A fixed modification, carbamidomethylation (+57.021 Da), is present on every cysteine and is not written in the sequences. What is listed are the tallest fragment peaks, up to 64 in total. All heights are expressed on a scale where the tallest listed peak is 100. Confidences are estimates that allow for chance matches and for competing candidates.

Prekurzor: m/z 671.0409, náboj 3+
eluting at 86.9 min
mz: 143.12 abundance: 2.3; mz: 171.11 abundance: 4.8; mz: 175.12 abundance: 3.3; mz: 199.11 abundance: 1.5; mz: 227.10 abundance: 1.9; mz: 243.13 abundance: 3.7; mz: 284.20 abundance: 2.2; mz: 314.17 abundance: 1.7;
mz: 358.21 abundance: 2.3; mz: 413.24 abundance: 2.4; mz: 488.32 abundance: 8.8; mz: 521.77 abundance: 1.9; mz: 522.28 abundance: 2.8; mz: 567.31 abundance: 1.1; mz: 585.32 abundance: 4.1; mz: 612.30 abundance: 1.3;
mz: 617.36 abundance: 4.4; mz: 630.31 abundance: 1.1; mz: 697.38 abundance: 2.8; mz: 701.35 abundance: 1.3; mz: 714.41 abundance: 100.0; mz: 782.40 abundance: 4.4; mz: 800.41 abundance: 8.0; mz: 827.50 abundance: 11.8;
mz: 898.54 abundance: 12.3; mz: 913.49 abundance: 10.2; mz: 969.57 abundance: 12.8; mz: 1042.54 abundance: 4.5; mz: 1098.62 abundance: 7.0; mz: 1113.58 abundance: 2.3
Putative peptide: VALETASQLEAALPESLLR 99%
Formula: C88H151N23O30
Calculated monoisotopic mass: 2010.0997 Da
Precursor error: +0.6 ppm
Share of listed intensity explained: 95%
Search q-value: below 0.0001
Source protein: TPR domain protein (SMACR_09518, A0A8S8ZQ85)
Organism: Sordaria macrospora
Peaks accounted for:
ion	m/z
y1	175.12
y4	488.32
y5	617.36
y6	714.41
y7	827.50
y8	898.54
y9	969.57
y10	1098.62
b2	171.11
b3	284.20
b4	413.24
b6	585.32
b8	800.41
b9	913.49
b10	1042.54
b11	1113.58
y6-NH3	697.38
b6-H2O	567.31
b8-H2O	782.40
a2	143.12
internal PE-CO	199.11
internal PE	227.10
internal LE	243.13
internal ALE	314.17

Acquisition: The sample originates from Sordaria macrospora. Proteogenomics study refining the genome annotation of the model fungus Sordaria macrospora by combining database searches, six-frame translation and de novo peptide sequencing. Wild-type mycelium was grown in different media (BMM, CM, SWG) and for different times (2 to 7 days) to cover developmental and physiological states, including detection of A-to-I RNA editing events. Experimental condition: strain: R19027 (wild type); genotype: wild type; genome: PRJNA391581; material: mycelium; time: 7 days; medium: BMM liquid medium; method: trypsin digestion, pH 8. Enzyme used for proteolysis: trypsin.